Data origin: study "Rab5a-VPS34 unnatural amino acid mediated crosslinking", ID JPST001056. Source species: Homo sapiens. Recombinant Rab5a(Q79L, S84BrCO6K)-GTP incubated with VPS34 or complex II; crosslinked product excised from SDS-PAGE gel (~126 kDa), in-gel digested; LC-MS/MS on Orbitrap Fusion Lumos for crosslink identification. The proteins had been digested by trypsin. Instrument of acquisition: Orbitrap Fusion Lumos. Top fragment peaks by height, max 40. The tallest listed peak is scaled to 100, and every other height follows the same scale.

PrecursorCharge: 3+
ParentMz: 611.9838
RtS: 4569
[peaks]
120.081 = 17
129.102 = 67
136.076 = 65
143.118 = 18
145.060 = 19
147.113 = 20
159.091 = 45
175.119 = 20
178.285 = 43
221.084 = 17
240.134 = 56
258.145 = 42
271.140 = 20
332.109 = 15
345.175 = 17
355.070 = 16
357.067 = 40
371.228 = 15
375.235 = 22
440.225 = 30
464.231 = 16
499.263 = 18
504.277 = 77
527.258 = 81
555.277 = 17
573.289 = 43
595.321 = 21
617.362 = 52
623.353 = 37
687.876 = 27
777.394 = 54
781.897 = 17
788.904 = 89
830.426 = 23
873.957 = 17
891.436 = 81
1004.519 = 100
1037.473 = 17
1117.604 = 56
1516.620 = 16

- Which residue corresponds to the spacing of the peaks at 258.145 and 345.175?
  Difference 87.030, in line with serine (S) (residue mass 87.032).

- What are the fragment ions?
  145.060,b_2
175.119,y_1
240.134,b_3-H2O
258.145,b_3
332.109,internal SDE
345.175,b_4
371.228,internal EKL
375.235,y_3
504.277,y_4
617.362,y_5
623.353,y_10++
687.876,y_11++
777.394,y_6
788.904,y_13++
830.426,b_8
873.957,y_15++
891.436,y_7
1004.519,y_8
1117.604,y_9

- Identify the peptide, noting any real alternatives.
  SGISDEKLLNC(+57.02)LESLR (prob. 99%)

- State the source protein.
  Protein diaphanous homolog 2 (DIAPH2, O60879), residues 172 to 187.

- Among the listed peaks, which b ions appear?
  b2, b3, b4 and b8.